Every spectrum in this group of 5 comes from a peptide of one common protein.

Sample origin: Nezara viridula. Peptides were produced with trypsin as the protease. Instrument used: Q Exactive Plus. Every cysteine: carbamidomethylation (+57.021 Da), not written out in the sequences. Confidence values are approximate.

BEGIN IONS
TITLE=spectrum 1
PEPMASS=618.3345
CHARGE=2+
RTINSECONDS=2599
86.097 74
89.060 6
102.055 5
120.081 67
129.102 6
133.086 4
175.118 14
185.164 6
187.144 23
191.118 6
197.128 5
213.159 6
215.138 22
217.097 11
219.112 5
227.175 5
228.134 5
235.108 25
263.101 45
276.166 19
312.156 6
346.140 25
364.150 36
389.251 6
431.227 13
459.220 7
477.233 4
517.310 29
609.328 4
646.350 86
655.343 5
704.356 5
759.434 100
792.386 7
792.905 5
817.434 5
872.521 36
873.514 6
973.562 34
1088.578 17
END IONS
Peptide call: FDTLLEQITR, 99%
Fragment assignments: [(86.10, "imm. L/I"), (102.06, "imm. E"), (120.08, "imm. F"), (175.12, "y1"), (187.14, "int TL-CO"), (197.13, "int TL-H2O"), (215.14, "int TL"), (227.18, "int LL"), (235.11, "a2"), (263.10, "b2"), (276.17, "y2"), (346.14, "b3-H2O"), (364.15, "b3"), (389.25, "y3"), (459.22, "b4-H2O"), (477.23, "b4"), (517.31, "y4"), (609.33, "precursor-H2O²⁺"), (646.35, "y5"), (759.43, "y6"), (872.52, "y7"), (973.56, "y8"), (1088.58, "y9")]

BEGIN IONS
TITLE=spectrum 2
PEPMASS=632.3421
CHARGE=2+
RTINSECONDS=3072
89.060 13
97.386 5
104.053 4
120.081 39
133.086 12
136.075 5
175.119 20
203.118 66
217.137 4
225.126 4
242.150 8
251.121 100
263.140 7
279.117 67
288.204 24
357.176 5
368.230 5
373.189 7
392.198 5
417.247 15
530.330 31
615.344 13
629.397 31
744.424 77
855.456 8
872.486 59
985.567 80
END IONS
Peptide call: FMLQDVIELR, 99%
Fragment assignments: [(104.05, "imm. M"), (120.08, "imm. F"), (175.12, "y1"), (242.15, "int LQ"), (251.12, "a2"), (279.12, "b2"), (288.20, "y2"), (357.18, "int LQD"), (373.19, "int MLQ"), (392.20, "b3"), (417.25, "y3"), (530.33, "y4"), (629.40, "y5"), (744.42, "y6"), (855.46, "y7-NH3"), (872.49, "y7"), (985.57, "y8")]

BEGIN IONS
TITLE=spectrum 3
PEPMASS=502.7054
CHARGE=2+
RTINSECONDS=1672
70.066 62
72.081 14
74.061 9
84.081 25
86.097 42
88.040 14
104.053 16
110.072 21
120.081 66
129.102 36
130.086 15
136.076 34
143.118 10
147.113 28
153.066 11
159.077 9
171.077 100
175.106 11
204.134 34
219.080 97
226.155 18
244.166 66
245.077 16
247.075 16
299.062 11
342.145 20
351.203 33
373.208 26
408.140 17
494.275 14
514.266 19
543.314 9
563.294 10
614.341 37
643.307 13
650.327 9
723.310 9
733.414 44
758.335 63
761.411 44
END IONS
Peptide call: DMDEYFGK, 99%
Fragment assignments: [(84.08, "imm. K-NH3"), (88.04, "a1"), (104.05, "imm. M"), (120.08, "imm. F"), (129.10, "y1-H2O"), (130.09, "y1-NH3"), (136.08, "imm. Y"), (147.11, "y1"), (204.13, "y2"), (219.08, "a2"), (247.08, "b2"), (351.20, "y3"), (408.14, "int DEY"), (514.27, "y4"), (643.31, "y5"), (758.34, "y6")]

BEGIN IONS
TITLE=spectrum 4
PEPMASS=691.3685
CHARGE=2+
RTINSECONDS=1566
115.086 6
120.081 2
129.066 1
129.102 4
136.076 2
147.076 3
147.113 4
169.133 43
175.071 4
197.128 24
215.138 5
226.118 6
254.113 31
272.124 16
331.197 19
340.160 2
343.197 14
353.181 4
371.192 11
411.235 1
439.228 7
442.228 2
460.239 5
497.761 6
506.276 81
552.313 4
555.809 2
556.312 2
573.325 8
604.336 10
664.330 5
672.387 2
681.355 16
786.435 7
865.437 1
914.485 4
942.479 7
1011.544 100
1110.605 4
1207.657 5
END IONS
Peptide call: SSPVPQNVLEPSK, 99%
Fragment assignments: [(129.10, "y1-H2O"), (147.08, "a2"), (147.11, "y1"), (169.13, "int PV-CO"), (175.07, "b2"), (197.13, "int PV"), (226.12, "int PQ"), (254.11, "b3-H2O"), (272.12, "b3"), (331.20, "y3"), (340.16, "int PQN"), (343.20, "a4"), (353.18, "b4-H2O"), (371.19, "b4"), (439.23, "int VPQN"), (442.23, "y4-H2O"), (460.24, "y4"), (497.76, "y9-NH3²⁺"), (506.28, "y9²⁺"), (552.31, "int PQNVL"), (555.81, "y10²⁺"), (556.31, "y10²⁺ M+1"), (573.33, "y5"), (604.34, "y11²⁺"), (672.39, "y6"), (681.36, "int PQNVLE"), (786.44, "y7"), (914.49, "y8"), (1011.54, "y9"), (1110.61, "y10"), (1207.66, "y11")]

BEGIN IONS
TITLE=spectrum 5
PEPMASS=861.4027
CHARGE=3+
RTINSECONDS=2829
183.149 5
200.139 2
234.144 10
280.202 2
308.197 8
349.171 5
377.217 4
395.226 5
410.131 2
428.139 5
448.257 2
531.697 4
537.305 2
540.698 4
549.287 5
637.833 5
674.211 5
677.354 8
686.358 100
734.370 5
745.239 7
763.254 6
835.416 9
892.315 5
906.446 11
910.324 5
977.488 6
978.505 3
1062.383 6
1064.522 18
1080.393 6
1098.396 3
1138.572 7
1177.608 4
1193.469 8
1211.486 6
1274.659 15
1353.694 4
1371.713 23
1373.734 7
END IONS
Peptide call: EGGSDMDAFTSLPPISAATNASLDSK, 99%
Fragment assignments: [(234.14, "y2"), (308.20, "int LPP"), (349.17, "y3"), (395.23, "int SLPP"), (428.14, "b5-H2O"), (537.31, "int PPISAA"), (549.29, "y5"), (637.83, "y13²⁺"), (674.21, "b7-H2O"), (677.35, "y14-H2O²⁺"), (686.36, "y14²⁺"), (734.37, "y7"), (745.24, "b8-H2O"), (763.25, "b8"), (835.42, "y8"), (892.32, "b9-H2O"), (906.45, "y9"), (910.32, "b9"), (977.49, "y10"), (1064.52, "y11"), (1080.39, "b11-H2O"), (1098.40, "b11"), (1177.61, "y12"), (1193.47, "b12-H2O"), (1211.49, "b12"), (1274.66, "y13"), (1353.69, "y14-H2O"), (1371.71, "y14")]

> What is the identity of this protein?
Uncharacterized protein (NEZAVI_LOCUS5994, A0A9P0MLB3).